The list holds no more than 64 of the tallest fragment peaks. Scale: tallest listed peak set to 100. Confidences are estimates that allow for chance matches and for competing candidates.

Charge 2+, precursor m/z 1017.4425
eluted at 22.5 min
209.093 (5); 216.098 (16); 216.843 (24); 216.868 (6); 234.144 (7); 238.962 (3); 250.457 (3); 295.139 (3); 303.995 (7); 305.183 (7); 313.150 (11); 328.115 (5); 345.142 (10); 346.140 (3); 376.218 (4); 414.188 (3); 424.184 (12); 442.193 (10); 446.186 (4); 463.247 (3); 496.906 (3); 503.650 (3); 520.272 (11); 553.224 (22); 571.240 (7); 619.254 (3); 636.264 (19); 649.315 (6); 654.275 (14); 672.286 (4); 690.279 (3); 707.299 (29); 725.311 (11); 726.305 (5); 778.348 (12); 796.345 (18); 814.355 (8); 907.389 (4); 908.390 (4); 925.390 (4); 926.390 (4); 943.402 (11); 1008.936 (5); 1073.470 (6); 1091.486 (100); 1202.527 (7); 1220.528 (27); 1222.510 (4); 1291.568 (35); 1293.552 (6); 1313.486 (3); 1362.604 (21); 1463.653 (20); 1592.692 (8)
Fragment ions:
  234.144 y2
  305.183 y3
  376.218 y4
  463.247 y5
  520.272 y6
  649.315 y7
  778.348 y8
  907.389 y9
  1091.486 y11
  1220.528 y12
  1291.568 y13
  1362.604 y14
  1463.653 y15
  1592.692 y16
  442.193 b4
  571.240 b5
  672.286 b6
  814.355 b8
  943.402 b9
  1073.470 y11-H2O
  1202.527 y12-H2O
  209.093 b2-H2O
  424.184 b4-H2O
  553.224 b5-H2O
  654.275 b6-H2O
  725.311 b7-H2O
  796.345 b8-H2O
  925.390 b9-H2O
  1008.936 precursor-NH3^2+
  216.098 int SQ
  295.139 int PSQ-H2O
  313.150 int PSQ
  345.142 int SQE
  446.186 int SQET
  908.390 y9 isotope
  926.390 b9-H2O isotope
Peptide call: EPSQETAAEPSEEEGSAASK
Match probability: 99%
Modified residues: none
Calculated mass: 2032.8709 Da
Precursor error: -0.2 ppm
Intensity explained: 78%
From protein: Ubiquitin carboxyl-terminal hydrolase 28 (USP28, A0A3Q1MAA7)
Protein's organism: Bos taurus
Stretches of unproven order: E1-Q4, P10-S11, S19-K20

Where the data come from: The sample is from Bos taurus. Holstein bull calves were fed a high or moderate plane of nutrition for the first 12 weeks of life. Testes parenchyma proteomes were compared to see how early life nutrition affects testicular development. Conditions of this sample: material: testes parenchyma. Digest: trypsin. Tandem mass spectra were obtained on Q Exactive by means of HCD fragmentation.